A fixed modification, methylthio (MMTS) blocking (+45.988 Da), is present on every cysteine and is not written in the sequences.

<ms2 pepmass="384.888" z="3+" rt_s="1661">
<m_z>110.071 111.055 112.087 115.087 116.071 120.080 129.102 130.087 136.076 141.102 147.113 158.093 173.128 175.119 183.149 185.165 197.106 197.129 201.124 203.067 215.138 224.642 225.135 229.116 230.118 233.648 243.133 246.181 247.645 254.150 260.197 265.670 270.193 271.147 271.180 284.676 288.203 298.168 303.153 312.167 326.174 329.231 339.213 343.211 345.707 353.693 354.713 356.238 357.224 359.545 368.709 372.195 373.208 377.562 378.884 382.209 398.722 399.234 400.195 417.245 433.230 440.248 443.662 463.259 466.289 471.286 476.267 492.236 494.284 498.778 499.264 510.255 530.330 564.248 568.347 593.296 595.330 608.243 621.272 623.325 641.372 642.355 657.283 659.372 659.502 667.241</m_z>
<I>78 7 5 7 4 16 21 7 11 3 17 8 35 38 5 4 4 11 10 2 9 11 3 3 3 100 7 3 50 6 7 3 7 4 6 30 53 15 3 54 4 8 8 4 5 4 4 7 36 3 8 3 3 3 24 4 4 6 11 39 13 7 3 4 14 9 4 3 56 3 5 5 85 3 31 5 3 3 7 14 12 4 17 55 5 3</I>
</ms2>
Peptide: RLSHELELR
Est. probability: 0.99
Modifications: none; Calculated mass: 1151.6411 Da; Cleavages seen: 8 of 8; Observed mass: 1151.642 Da; Order not fixed by the main ion series: none
Interpreted peaks:
m/z 110.071: imm(H)
m/z 112.087: imm(R-NH3)
m/z 158.093: y1-NH3
m/z 173.128: internal LS-CO
m/z 175.119: y1
m/z 201.124: internal LS
m/z 215.138: internal EL-CO
m/z 243.133: internal EL
m/z 247.645: b4^2+
m/z 265.670: y4^2+
m/z 270.193: b2
m/z 271.180: y2-NH3
m/z 288.203: y2
m/z 312.167: b5^2+
m/z 329.231: a3
m/z 339.213: b3-H2O
m/z 357.224: b3
m/z 368.709: b6^2+
m/z 378.884: p-H2O^3+
m/z 398.722: y6^2+
m/z 399.234: y3-H2O
m/z 417.245: y3
m/z 433.230: b7^2+
m/z 466.289: a4
m/z 494.284: b4
m/z 498.778: y8^2+
m/z 530.330: y4
m/z 595.330: a5
m/z 623.325: b5
m/z 659.372: y5

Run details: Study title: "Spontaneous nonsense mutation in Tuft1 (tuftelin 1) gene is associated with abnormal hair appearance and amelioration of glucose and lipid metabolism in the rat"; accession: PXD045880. Sample species: Rattus norvegicus. Protein digestion was performed with trypsin. Acquisition details: instrument Orbitrap Exploris 480, fragmentation HCD.